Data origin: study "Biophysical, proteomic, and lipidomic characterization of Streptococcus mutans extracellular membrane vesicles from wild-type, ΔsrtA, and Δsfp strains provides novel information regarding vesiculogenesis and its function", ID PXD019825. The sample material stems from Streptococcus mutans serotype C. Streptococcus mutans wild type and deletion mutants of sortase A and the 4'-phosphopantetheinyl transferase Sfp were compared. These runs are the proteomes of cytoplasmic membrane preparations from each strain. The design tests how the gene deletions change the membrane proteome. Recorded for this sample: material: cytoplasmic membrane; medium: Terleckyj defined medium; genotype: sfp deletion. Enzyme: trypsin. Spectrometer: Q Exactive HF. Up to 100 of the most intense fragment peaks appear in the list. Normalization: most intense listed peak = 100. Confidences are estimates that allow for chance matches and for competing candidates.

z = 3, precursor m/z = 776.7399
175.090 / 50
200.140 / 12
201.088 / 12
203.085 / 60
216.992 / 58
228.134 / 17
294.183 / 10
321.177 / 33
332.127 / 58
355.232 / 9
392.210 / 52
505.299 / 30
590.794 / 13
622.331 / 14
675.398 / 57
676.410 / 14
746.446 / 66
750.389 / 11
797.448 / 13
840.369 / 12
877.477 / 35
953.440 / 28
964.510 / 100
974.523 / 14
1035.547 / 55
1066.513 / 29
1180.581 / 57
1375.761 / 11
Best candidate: MAEVQSGHIINIASMAGLIASSK (confidence 99%)
PTMs: none
Chemical formula: C99H170N28O32S2
Monoisotopic mass: 2327.1977 Da
Bond coverage: 13 of 22
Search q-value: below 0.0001
Protein match: SDR family oxidoreductase (IGS65_001305, A0AAX1K2Z7)
Protein positions: 121-143
Species: Streptococcus mutans
Neutral mass: 2327.198 Da
Order taken from the database: M1-A2, V4-H8, I10-N11, G17-L18, S21-K23
Matched peaks: 321.18 -> y_3+ | 392.21 -> y_4+ | 505.30 -> y_5+ | 675.40 -> y_7+ | 746.45 -> y_8+ | 877.48 -> y_9+ | 964.51 -> y_10+ | 1035.55 -> y_11+ | 1375.76 -> y_14+ | 203.09 -> b_2+ | 332.13 -> b_3+ | 840.37 -> b_8+ | 953.44 -> b_9+ | 1180.58 -> b_11+ | 590.79 -> b_11++ | 175.09 -> a_2+ | 200.14 -> int VQ-CO | 201.09 -> int AE | 228.13 -> int VQ | 355.23 -> int AGLI